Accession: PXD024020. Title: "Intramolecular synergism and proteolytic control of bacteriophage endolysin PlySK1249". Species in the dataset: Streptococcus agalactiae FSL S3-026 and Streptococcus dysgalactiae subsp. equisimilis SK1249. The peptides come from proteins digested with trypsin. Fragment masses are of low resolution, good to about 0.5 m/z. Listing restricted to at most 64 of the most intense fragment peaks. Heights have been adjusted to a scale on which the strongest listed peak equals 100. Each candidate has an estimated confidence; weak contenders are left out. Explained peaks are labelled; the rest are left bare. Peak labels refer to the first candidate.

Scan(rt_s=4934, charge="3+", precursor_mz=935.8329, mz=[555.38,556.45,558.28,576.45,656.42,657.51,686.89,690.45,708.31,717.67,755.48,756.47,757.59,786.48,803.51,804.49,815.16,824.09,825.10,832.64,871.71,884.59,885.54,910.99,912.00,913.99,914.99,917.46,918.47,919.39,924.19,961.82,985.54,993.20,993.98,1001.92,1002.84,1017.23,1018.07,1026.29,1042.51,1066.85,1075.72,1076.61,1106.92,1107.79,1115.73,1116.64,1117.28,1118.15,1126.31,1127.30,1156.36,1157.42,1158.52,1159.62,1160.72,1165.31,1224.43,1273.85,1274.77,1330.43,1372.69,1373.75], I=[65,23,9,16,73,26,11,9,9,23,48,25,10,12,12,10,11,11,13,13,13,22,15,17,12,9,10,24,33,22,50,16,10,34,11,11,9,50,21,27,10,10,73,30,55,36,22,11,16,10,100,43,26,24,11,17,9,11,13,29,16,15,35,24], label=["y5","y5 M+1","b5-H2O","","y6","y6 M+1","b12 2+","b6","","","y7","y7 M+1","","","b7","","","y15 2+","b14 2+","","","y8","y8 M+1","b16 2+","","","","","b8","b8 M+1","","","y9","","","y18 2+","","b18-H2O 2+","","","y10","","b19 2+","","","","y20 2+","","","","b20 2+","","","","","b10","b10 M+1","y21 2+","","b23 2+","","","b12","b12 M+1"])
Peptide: EYALVNLDQLNVFEDGTEVTPVVLK
How sure: probable
Modifications: none
Calculated mass: 2804.4484 Da
Intensity explained: 56%
Backbone bonds with an ion: 15 of 24
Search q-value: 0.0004
Measured neutral mass: 2804.477 Da
Order not shown by the fragments: E1-L4, Q9-L10, N11-V12, F13-E14, P21-V23, L24-K25